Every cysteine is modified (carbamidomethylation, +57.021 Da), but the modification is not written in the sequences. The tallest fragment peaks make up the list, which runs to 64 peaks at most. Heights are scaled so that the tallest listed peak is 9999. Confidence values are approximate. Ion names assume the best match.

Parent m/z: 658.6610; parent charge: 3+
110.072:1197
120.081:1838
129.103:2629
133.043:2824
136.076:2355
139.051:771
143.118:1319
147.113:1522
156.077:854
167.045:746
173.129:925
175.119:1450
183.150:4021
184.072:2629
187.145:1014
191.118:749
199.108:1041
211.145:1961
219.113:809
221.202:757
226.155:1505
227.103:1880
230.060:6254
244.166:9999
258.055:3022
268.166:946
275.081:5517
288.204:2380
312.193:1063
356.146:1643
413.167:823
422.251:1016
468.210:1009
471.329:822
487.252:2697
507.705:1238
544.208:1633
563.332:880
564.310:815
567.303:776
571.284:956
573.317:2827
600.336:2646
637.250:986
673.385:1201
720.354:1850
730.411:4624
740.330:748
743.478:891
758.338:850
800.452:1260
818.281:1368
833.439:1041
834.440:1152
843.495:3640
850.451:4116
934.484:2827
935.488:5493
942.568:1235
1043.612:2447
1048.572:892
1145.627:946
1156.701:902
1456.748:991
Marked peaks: 129.103 [y1-H2O]; 133.043 [a1]; 147.113 [y1]; 226.155 [y2-H2O]; 244.166 [y2]; 258.055 [b2-NH3]; 275.081 [b2]; 356.146 [internal PEE]; 413.167 [internal PEEG]; 422.251 [y8++]; 471.329 [y4]; 544.208 [internal PEEGM]; 567.303 [y16+++]; 673.385 [y6]; 730.411 [y7]; 818.281 [b7]; 843.495 [y8]; 850.451 [y16++]; 942.568 [y9]; 1043.612 [y10]; 1156.701 [y11]
ID: CNPEEGMITVLGSDKVPK (0.99)
Protein match: Kynurenine 3-monooxygenase (KMO, O15229)
Precursor neutral mass: 1972.961 Da
Stretches of unproven order: C1-N2, P3-M7, S13-D14, K15-V16

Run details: Source species: Homo sapiens. Sample details: material: kidney tissue; method: LC-MS/MS, Q Exactive HF. Protease used: trypsin. Peptide fragmentation: HCD.